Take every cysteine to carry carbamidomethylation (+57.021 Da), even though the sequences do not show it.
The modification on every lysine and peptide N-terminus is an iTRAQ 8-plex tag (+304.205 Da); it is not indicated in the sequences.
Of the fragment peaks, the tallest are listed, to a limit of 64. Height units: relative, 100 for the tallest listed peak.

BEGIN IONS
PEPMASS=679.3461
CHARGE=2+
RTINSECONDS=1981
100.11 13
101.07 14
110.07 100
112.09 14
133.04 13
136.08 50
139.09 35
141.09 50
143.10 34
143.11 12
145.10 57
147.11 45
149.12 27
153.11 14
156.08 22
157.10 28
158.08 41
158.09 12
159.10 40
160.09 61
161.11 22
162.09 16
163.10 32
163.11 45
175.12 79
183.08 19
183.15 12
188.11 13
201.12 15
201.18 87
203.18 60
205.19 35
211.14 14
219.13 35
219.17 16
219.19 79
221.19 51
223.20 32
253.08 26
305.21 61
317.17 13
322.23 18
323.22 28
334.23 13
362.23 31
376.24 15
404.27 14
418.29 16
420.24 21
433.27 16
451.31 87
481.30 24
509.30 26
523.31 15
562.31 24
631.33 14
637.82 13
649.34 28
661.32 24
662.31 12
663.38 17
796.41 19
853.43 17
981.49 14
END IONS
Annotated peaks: {"101.07": "Q immonium", "201.12": "y2-H2O", "219.13": "y2", "334.23": "a1", "362.23": "b1", "433.27": "b2", "562.31": "b3", "631.33": "b4-H2O", "649.34": "b4", "796.41": "b5", "853.43": "b6", "981.49": "b7"}
Candidates:
1. GAESFGQSATV [0.90]
Mods: only the fixed ones
Formula: C51[13C]7H92N15[15N]O21
Mass error: -3.8 ppm
Cleavage: one end was not made by the enzyme

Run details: organism=Penaeus vannamei. The digest was prepared with trypsin. MS instrument: Q Exactive HF.